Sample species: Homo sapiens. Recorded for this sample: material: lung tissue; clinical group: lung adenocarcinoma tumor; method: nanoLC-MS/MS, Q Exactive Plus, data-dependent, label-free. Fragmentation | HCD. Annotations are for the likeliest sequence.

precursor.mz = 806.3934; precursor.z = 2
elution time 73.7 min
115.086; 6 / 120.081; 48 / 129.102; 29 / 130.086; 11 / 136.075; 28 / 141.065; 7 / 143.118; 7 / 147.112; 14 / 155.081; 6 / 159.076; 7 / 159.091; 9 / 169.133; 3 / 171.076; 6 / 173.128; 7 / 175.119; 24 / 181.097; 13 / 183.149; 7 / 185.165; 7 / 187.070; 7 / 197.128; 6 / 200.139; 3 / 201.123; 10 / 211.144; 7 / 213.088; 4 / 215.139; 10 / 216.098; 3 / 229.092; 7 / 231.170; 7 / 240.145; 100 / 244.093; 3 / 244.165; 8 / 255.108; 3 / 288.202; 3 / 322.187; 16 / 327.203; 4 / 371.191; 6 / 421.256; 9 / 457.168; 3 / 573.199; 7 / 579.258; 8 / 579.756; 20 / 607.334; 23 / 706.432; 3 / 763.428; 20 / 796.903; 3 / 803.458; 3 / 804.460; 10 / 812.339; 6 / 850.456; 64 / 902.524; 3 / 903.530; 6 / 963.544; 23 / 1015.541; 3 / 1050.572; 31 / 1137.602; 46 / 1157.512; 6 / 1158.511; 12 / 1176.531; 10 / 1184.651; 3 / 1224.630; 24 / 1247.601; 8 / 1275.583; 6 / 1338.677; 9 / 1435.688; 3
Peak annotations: y1 at 175.119 | y2 at 322.187 | y3 at 421.256 | y4 at 607.334 | y6 at 763.428 | y7 at 850.456 | y8 at 963.544 | y9 at 1050.572 | y10 at 1137.602 | y11 at 1224.630 | y12 at 1338.677 | b2 at 159.076 | y13-NH3 at 1435.688 | b2-H2O at 141.065 | b3-H2O at 255.108 | b5-NH3 at 457.168 | internal SI-CO at 173.128 | internal SI at 201.123 | internal TN at 216.098 | internal NN at 229.092 | immonium F at 120.081 | immonium W at 159.091
Best match: GTNNSSSISGVWVFR isolated at M+1
Estimated probability: 50%
Other contenders: GTN(+0.98)NSSSISGVWVFR (30%); GTNN(+0.98)SSSISGVWVFR (10%)
Source protein: Elongation factor 1-gamma (EEF1G, P26641)
Location: 364-378
Taxon: Homo sapiens